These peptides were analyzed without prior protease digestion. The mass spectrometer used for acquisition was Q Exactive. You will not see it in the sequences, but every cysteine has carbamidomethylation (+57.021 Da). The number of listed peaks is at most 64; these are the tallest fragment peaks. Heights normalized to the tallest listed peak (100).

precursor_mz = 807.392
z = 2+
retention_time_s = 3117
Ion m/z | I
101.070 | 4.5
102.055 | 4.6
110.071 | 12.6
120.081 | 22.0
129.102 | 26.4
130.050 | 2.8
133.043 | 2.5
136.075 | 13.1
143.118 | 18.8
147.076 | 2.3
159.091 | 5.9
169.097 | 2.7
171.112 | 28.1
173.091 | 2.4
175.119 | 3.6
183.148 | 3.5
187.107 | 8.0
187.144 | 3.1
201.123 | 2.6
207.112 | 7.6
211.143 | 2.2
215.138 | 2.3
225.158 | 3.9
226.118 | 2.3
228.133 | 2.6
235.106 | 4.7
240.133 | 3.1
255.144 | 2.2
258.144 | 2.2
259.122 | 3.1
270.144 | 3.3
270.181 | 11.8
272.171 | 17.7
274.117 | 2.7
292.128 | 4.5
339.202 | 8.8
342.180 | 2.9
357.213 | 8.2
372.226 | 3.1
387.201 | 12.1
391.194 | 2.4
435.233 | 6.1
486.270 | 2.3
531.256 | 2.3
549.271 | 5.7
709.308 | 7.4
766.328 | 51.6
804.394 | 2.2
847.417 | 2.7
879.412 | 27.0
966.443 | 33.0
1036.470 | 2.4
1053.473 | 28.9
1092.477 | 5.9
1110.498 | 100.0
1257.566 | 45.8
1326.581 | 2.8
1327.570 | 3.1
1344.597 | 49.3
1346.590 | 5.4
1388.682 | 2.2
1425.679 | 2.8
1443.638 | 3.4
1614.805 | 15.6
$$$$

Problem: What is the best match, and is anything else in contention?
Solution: GIVSFGSSLGCNYPR
Match probability: 0.99

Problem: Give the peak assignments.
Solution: 175.119 [y1] | 272.171 [y2] | 435.233 [y3] | 549.271 [y4] | 709.308 [y5] | 766.328 [y6] | 879.412 [y7] | 966.443 [y8] | 1053.473 [y9] | 1110.498 [y10] | 1257.566 [y11] | 1344.597 [y12] | 171.112 [b2] | 270.181 [b3] | 357.213 [b4] | 255.144 [y2-NH3] | 1092.477 [y10-H2O] | 1326.581 [y12-H2O] | 1327.570 [y12-NH3] | 339.202 [b4-H2O] | 486.270 [b5-H2O] | 143.118 [a2] | 169.097 [internal VS-H2O] | 187.107 [internal VS] | 201.123 [internal SL] | 207.112 [internal SF-CO] | 235.106 [internal SF] | 240.133 [internal SLG-H2O] | 258.144 [internal SLG] | 274.117 [internal SFG-H2O] | 292.128 [internal SFG] | 391.194 [internal VSFG] | 120.081 [immonium F] | 133.043 [immonium C(cam)] | 136.075 [immonium Y]

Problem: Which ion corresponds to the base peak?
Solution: Peak at m/z 1110.498, assigned y10: the last 10 residues (GSSLGCNYPR), charge 1+.

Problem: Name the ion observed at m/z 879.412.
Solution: The ion observed at m/z 879.412 is y7. It represents the last 7 residues (LGCNYPR), charge 1+.